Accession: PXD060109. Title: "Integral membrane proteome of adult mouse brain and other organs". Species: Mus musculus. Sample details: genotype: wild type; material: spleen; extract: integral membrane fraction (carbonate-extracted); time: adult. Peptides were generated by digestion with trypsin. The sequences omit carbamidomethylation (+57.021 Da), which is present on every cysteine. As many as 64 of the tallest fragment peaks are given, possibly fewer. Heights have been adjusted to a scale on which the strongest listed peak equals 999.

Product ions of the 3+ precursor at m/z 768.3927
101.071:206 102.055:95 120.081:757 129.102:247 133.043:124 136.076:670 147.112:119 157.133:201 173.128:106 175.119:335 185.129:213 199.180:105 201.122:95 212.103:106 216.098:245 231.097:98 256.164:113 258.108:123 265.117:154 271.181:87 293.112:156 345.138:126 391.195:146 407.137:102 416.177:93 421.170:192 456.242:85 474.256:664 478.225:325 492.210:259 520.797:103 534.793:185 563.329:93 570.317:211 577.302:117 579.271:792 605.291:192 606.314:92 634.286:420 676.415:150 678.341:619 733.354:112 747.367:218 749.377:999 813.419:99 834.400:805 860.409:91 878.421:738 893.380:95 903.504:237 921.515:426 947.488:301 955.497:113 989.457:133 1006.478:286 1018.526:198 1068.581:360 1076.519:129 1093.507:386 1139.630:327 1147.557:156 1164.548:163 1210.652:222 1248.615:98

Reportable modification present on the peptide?
No modification to report.

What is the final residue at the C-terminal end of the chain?
Arginine, written R.

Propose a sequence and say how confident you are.
ALALGHLSSAFAASQEAVTSSER [99%]

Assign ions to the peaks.
  101.071 immonium Q
  102.055 immonium E
  120.081 immonium F
  157.133 a2
  173.128 int. LS-CO
  175.119 y1
  185.129 b2
  201.122 int. LS
  216.098 int. SQ
  256.164 b3
  258.108 int. QE
  345.138 int. SQE
  391.195 y3
  416.177 int. ASQE
  478.225 y4
  534.793 b11++
  563.329 b6
  570.317 b12++
  579.271 y5
  676.415 b7
  678.341 y6
  749.377 y7
  813.419 b17++
  860.409 y8-H2O
  878.421 y8
  903.504 b10-H2O
  921.515 b10
  989.457 y9-NH3
  1006.478 y9
  1068.581 b11
  1093.507 y10
  1139.630 b12
  1164.548 y11
  1210.652 b13
Likely interfering peptide: YEQAIQCYTEAISLCPTEK [z=3] - y1 147.112, b2 293.112, b3 421.170, y4 474.256, b4 492.210, b5 605.291, y5 634.286, b6 733.354, y6 747.367, y7 834.400, b7 893.380, y8 947.488, y9 1018.526, y10 1147.557, y11 1248.615